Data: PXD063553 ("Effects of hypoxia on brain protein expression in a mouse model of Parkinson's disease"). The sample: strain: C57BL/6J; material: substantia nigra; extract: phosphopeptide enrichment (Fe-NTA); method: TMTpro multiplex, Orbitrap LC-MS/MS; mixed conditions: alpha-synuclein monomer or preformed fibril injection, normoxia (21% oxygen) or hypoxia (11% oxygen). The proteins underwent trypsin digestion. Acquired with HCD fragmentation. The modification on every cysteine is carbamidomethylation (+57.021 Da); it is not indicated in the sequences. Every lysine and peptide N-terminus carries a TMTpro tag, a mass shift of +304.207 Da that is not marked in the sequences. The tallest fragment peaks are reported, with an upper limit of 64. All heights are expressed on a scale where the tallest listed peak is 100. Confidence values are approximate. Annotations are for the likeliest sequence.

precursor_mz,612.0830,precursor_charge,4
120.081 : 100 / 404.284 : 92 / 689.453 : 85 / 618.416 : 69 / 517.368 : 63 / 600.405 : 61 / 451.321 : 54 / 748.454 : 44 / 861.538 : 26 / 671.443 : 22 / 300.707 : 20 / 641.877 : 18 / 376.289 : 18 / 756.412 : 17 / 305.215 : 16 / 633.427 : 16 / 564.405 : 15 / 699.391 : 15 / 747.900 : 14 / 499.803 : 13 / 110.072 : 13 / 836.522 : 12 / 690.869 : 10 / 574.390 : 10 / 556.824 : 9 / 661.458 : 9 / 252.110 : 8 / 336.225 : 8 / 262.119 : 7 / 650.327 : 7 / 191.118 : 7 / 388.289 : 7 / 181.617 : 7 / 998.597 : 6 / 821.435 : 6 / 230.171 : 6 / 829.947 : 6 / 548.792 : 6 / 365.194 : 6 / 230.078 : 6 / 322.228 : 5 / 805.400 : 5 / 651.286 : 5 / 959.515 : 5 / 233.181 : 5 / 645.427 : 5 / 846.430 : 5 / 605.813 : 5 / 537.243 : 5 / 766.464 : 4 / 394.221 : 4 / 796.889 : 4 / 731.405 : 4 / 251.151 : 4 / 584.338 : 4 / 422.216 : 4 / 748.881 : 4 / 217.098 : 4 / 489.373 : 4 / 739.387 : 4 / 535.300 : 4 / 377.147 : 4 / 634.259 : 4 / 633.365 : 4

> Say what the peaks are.
451.321 -> y1 +K, 564.405 -> y2 +L, 731.405 -> y3 +S[Phospho], 846.430 -> y4 +D, 959.515 -> y5 +L, 548.792 -> y6^2+ +H, 605.813 -> y7^2+ +N, 690.869 -> y9^2+ +GL, 805.400 -> y11^2+ +ND, 404.284 -> b1 +V, 517.368 -> b2 +I, 618.416 -> b3 +T, 689.453 -> b4 +A, 836.522 -> b5 +F, 633.427 -> y3-H3PO4, 748.454 -> y4-H3PO4, 861.538 -> y5-H3PO4, 998.597 -> y6-H3PO4, 499.803 -> y6-H3PO4^2+, 556.824 -> y7-H3PO4^2+, 641.877 -> y9-H3PO4^2+, 699.391 -> y10-H3PO4^2+, 756.412 -> y11-H3PO4^2+, 796.889 -> y11-NH3^2+, 829.947 -> y12-H3PO4^2+, 600.405 -> b3-H2O, 671.443 -> b4-H2O, 376.289 -> a1, 489.373 -> a2, 661.458 -> a4, 230.078 -> int ND, 251.151 -> int HL, 252.110 -> int NH, 262.119 -> int FN, 365.194 -> int LNH, 377.147 -> int FND, 422.216 -> int GLNH, 110.072 -> Imm-H, 120.081 -> Imm-F, 305.215 -> whole tag

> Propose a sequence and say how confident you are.
VITAFNDGLNHLDS[Phospho]LK (confidence 99%)

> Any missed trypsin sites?
None were missed.

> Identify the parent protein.
Hemoglobin subunit beta-1 (Hbb-b1, P02088), residues 68 to 83 (shared; other genes: 2).